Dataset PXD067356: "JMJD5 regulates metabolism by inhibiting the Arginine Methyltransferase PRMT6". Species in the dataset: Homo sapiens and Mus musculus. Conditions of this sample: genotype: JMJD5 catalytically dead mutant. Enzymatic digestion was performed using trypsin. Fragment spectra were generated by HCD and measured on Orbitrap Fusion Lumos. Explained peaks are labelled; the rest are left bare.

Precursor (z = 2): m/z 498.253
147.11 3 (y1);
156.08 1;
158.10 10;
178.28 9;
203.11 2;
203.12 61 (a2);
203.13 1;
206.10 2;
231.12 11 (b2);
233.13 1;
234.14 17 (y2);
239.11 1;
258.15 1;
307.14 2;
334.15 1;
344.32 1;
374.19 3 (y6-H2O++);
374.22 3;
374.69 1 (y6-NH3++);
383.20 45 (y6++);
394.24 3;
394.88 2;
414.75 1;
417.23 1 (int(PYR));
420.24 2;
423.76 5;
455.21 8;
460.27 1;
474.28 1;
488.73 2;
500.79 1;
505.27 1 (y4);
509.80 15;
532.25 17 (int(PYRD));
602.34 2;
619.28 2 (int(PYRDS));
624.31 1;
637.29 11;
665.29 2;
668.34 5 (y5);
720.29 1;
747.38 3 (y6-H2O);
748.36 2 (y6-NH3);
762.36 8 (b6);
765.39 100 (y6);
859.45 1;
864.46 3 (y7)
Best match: MVPYRDSK
How sure: almost certain
Other contenders: none
Explained intensity: 75% | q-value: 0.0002 | Neutral mass: 994.491 Da | Order not fixed by the main ion series: R5-D6